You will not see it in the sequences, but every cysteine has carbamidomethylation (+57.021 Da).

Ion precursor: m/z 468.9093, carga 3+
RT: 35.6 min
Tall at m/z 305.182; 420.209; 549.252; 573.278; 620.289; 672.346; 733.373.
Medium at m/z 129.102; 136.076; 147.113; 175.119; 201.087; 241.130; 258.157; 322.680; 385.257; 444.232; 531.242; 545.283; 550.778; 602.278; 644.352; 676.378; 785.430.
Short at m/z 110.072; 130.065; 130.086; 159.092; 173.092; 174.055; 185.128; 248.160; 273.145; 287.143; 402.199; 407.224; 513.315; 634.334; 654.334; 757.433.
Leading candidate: TRWEVIAEDGTK - 0.99
Formula: C61H97N17O21 | Calculated mass: 1403.7045 Da | Precursor error: +1.1 ppm | Bonds covered: 10 of 11 | From protein: Transcription initiation factor TFIID subunit 7-like (TAF7L, Q5H9L4) | Protein positions: 278-289 | Measured neutral mass: 1403.706 Da | Residues whose order the peaks leave open: T1-R2
Peak identities: 129.102 y1-H2O, 130.086 y1-NH3, 147.113 y1, 159.092 immonium W, 173.092 int(AE-CO), 185.128 int(IA), 201.087 int(AE), 241.130 b2-NH3, 248.160 y2, 258.157 b2, 287.143 b4²⁺, 305.182 y3, 402.199 y4-H2O, 420.209 y4, 444.232 b3, 531.242 y5-H2O, 545.283 a4, 549.252 y5, 550.778 b9²⁺, 573.278 b4, 602.278 y6-H2O, 620.289 y6, 644.352 a5, 654.334 b5-H2O, 672.346 b5, 733.373 y7, 757.433 a6, 785.430 b6

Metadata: Organism of origin: Homo sapiens. Fragmentation | HCD.